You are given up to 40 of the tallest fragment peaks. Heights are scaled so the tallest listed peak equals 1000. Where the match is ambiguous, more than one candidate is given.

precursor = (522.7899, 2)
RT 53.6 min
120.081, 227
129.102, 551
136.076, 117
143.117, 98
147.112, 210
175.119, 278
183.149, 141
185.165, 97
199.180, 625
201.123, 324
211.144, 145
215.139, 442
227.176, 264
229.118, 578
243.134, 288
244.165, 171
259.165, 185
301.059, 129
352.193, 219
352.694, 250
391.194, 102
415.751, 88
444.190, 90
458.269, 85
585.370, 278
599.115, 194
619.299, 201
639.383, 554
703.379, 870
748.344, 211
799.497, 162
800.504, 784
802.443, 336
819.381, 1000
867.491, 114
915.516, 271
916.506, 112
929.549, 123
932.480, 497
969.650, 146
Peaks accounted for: 147.11 -> y1 | 703.38 -> y6 | 352.19 -> y6(2+) | 229.12 -> b2 | 129.10 -> y1-H2O | 639.38 -> y6-CH4SO | 867.49 -> y8-CH4SO | 201.12 -> a2
Peptide: IDLPM[Oxidation]QALK
Posterior probability: 0.90
PTMs: oxidation on M5
Chemical formula: C46H81N11O14S
Calculated mass: 1043.5685 Da
Cleavages seen: 3 of 8
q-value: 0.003
Residues whose order the peaks leave open: I1-D2, P4-L8

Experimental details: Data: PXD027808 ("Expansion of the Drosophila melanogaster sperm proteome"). The sample was prepared from Drosophila melanogaster. Sperm in LDS buffer with reducing agent, 1D SDS-PAGE, in-gel trypsin digestion; nano C18 EASY-spray column, 120 min acetonitrile gradient; Q Exactive, data-dependent Top 20 MS/MS. Sample details: strain: w1118; material: sperm from seminal vesicles; time: 7 days old; medium: cornmeal medium. Cleavage enzyme: trypsin. MS used: Q Exactive.